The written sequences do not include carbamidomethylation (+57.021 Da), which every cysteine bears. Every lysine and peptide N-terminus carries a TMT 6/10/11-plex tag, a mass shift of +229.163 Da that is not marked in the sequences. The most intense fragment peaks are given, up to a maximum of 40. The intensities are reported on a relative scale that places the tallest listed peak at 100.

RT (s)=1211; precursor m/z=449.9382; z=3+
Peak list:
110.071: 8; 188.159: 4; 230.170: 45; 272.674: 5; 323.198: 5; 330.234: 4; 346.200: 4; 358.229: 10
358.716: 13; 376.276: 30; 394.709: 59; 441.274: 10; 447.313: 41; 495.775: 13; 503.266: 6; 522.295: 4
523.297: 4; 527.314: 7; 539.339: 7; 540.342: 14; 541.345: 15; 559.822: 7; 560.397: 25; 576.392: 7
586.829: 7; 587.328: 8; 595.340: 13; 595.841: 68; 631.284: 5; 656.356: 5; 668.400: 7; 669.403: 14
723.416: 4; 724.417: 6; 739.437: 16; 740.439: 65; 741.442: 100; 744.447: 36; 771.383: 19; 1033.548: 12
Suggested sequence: TGREDIAK, 0.99
Molecular formula: C52[13C]8H104N14[15N]2O18; Monoisotopic mass: 1346.7924 Da; Precursor mass error: +0.3 ppm; Share of listed intensity explained: 32%; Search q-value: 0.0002; Species: Felis catus; Neutral mass: 1346.793 Da; Residues the ladder does not order: T1-R3, E4-D5
Matched peaks: 376.276 -> y1, 447.313 -> y2, 560.397 -> y3, 272.674 -> b3(2+), 394.709 -> b5(2+), 527.314 -> b3-NH3, 656.356 -> b4-NH3, 771.383 -> b5-NH3, 230.170 -> whole tag

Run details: organism=Felis catus. Sample conditions: material: kidney medulla. Proteolysis: trypsin. Source instrument: Orbitrap Fusion Lumos.